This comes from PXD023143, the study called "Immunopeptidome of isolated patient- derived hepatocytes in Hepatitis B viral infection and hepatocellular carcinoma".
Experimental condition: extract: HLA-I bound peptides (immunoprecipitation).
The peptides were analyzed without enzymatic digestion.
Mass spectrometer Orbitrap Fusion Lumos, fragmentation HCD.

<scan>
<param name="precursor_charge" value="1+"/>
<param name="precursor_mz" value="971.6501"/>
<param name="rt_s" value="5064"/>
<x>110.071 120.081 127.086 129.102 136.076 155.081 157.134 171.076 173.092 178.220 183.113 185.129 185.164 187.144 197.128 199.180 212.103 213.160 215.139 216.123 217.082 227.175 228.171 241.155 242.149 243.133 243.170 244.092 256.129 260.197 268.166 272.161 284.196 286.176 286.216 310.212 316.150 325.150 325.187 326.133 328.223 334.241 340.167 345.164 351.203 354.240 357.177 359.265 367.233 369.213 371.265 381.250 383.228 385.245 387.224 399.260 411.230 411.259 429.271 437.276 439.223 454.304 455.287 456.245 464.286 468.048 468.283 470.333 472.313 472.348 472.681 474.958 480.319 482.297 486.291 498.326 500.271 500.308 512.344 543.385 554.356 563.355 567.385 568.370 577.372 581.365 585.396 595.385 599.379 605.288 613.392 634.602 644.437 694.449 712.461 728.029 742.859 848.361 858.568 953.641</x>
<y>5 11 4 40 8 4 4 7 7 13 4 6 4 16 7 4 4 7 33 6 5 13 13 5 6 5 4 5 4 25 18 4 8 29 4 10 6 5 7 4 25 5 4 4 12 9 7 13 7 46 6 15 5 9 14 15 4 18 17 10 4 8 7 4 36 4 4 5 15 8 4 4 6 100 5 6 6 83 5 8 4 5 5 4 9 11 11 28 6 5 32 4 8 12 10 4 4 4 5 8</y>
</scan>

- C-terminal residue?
  L/I (leucine or isoleucine).

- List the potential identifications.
  TLLTAIVKL
Chance of being right: 99%
Not ruled out: nothing close

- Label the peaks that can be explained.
  260.197  y2
359.265  y3
472.348  y4
543.385  y5
644.437  y6
215.139  b2
328.223  b3
429.271  b4
500.308  b5
613.392  b6
712.461  b7
411.259  b4-18
482.297  b5-18
595.385  b6-18
694.449  b7-18
187.144  a2
472.313  a5
585.396  a6
953.641  p-18
268.166  internal LTA-18
284.196  internal AIV
286.176  internal LTA
385.245  internal TAIV
399.260  internal LLTA

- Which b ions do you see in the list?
  b2, b3, b4, b5, b6 and b7.

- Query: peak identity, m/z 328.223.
  The m/z 328.223 peak is b3, meaning the first 3 residues (TLL), charge 1+.

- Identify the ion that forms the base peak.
  The signal at m/z 482.297 is annotated b5-18: the first 5 residues (TLLTA), charge 1+ after loss of water.